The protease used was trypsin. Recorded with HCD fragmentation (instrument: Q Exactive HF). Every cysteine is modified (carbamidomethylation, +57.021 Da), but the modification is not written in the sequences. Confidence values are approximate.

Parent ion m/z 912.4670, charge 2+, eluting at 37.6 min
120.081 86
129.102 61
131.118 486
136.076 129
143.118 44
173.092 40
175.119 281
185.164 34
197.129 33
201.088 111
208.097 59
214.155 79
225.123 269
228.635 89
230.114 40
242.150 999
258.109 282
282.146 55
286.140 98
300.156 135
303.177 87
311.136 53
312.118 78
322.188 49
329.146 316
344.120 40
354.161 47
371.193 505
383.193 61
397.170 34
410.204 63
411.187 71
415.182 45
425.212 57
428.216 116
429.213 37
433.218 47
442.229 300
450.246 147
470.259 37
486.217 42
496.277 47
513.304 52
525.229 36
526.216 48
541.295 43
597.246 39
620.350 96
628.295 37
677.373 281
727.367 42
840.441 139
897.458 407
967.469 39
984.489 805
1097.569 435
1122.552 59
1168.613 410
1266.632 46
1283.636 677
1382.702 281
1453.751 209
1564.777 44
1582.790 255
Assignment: IQEAVDALSGYGGIFQR
Posterior probability: 99%
Other candidates: none found
Mods: none; Mass error: -1.0 ppm; Bond coverage: 14 of 16; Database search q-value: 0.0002; Order not shown by the fragments: I1-Q2, G13-I14
Fragment assignments:
175.119 → y1
303.177 → y2
450.246 → y3
620.350 → y5
677.373 → y6
897.458 → y8
1097.569 → y10
1168.613 → y11
1283.636 → y12
1382.702 → y13
1453.751 → y14
1582.790 → y15
242.150 → b2
371.193 → b3
442.229 → b4
541.295 → b5
727.367 → b7
840.441 → b8
984.489 → b10
433.218 → y3-NH3
1564.777 → y15-H2O
225.123 → b2-NH3
967.469 → b10-NH3
214.155 → a2
513.304 → a5
173.092 → internal EA-CO
201.088 → internal EA
230.114 → internal QE-CO
258.109 → internal QE
282.146 → internal EAV-H2O
286.140 → internal AVD
300.156 → internal EAV
311.136 → internal QEA-H2O
329.146 → internal QEA
415.182 → internal EAVD
428.216 → internal QEAV
120.081 → Imm-F
136.076 → Imm-Y